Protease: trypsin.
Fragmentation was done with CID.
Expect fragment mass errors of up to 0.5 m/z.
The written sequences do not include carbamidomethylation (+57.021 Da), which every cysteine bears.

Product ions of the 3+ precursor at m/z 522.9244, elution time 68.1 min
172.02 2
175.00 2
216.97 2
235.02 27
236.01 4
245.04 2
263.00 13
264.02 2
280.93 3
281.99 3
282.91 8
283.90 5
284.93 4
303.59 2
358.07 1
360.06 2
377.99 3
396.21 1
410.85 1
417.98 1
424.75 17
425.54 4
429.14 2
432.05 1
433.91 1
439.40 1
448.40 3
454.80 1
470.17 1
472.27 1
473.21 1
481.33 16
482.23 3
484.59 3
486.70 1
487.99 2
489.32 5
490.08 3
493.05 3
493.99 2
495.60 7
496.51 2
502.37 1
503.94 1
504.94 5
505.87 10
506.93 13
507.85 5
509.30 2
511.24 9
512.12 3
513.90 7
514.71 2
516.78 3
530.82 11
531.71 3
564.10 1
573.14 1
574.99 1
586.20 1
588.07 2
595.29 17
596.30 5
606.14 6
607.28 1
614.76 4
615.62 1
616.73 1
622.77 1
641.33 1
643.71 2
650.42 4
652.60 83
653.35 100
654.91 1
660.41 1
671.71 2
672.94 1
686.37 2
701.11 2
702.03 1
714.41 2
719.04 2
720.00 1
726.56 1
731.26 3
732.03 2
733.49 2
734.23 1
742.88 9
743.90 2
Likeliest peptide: DFDEVLFQHFAAK, probability 0.99
PTMs: none
Formula: C74H103N17O21
Mass error: -0.0 ppm
Matched intensity: 41%
Observed mass: 1565.751 Da
Order not fixed by the main ion series: D1-F2, L6-K13
Labelled peaks:
* 235.02 = a2
* 263.00 = b2
* 377.99 = b3
* 424.75 = y7^2 or b7-H2O^2
* 481.33 = y8^2
* 506.93 = b4
* 507.85 = b4 isotope
* 530.82 = y9^2
* 595.29 = y10^2
* 606.14 = b5
* 607.28 = b5 isotope
* 652.60 = y11^2